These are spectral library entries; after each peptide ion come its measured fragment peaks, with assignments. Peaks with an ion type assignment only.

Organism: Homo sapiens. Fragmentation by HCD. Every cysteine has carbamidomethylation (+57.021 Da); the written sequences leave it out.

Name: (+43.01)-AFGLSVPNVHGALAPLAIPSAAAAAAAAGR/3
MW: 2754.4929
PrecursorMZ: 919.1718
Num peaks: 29
120.081 9 imm(F)
175.119 6 y1
183.149 7 int(PL-CO)
211.144 9 int(PL)
238.118 4 int(PSA-H2O)
256.128 5 int(PSA)
262.118 10 b2
282.181 16 int(LAP)
319.139 36 b3
327.166 6 int(PSAA)
357.212 6 int(GLSV)
432.223 9 b4
445.251 6 y5
492.764 9 y12(2+)
501.244 15 b5-H2O
516.287 6 y6
576.287 6 int(PNVHGA)
587.324 7 y7
600.313 6 b6-H2O
658.361 9 y8
729.400 11 y9
800.437 5 y10
887.467 8 y11
984.520 100 y12
1097.602 6 y13
1168.641 5 y14
1306.689 6 b13
1377.725 15 b14
1378.771 15 y16
Confidence in the match: 0.99

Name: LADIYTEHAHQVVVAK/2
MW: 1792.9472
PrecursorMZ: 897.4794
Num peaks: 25
129.102 30 y1-H2O
130.086 7 y1-NH3
136.076 12 imm(Y)
147.112 11 y1
157.133 12 a2
185.128 21 b2
200.139 12 y2-H2O
201.123 20 y2-NH3
218.149 41 y2
300.155 100 b3
317.217 38 y3
416.284 12 y4
474.218 9 int(HAHQ)
640.306 62 b11(2+)
643.409 8 y6
689.838 45 b12(2+)
747.908 9 y13(2+)
780.482 20 y7
851.503 8 y8
943.457 8 b8
988.568 28 y9
1014.485 9 b9
1151.548 9 b10
1218.667 10 y11
1279.607 10 b11
Confidence in the match: 0.99

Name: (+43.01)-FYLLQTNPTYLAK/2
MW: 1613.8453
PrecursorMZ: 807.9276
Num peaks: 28
120.080 14 imm(F)
129.102 11 y1-H2O
130.086 5 y1-NH3
136.076 72 imm(Y)
147.113 13 y1
163.086 26 a1
191.081 44 b1
212.103 6 int(NP)
218.149 10 y2
242.149 7 int(LQ)
249.160 10 int(YL-CO)
277.154 13 int(YL)
295.139 8 int(TNP-H2O)
313.151 5 int(TNP)
331.234 9 y3
344.159 7 int(PTY-H2O)
354.144 100 b2
362.171 9 int(PTY)
467.228 29 b3
475.254 8 int(PTYL)
494.296 11 y4
692.396 31 y6
907.485 17 y8
1017.536 7 y9-H2O
1018.517 9 y9-NH3
1035.544 11 y9
1130.618 6 y10-H2O
1148.625 12 y10
Confidence in the match: 0.99

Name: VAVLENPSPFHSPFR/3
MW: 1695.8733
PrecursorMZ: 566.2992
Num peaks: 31
143.118 34 a2
171.113 60 b2
185.165 13 int(VL-CO)
213.160 12 int(VL)
243.135 6 int(LE)
244.093 5 int(EN)
270.181 30 b3
357.178 5 int(LEN)
383.265 6 b4
419.240 7 y3
444.230 13 y7(2+)
487.747 7 y8(2+)
506.273 10 y4
509.595 6 y13(3+)
536.272 33 y9(2+)
536.775 38 y9(2+) M+1
584.785 7 y10-NH3(2+)
593.295 31 y10(2+)
593.795 35 y10(2+) M+1
643.336 7 y5
648.812 17 y11-H2O(2+)
649.311 19 y11-H2O(2+) M+1
657.816 48 y11(2+)
658.317 58 y11(2+) M+1
714.358 60 y12(2+)
714.859 100 y12(2+) M+1
755.386 8 y13-NH3(2+)
763.892 49 y13(2+)
799.411 22 y14(2+)
887.454 22 y7
1071.538 20 y9
Confidence in the match: 0.99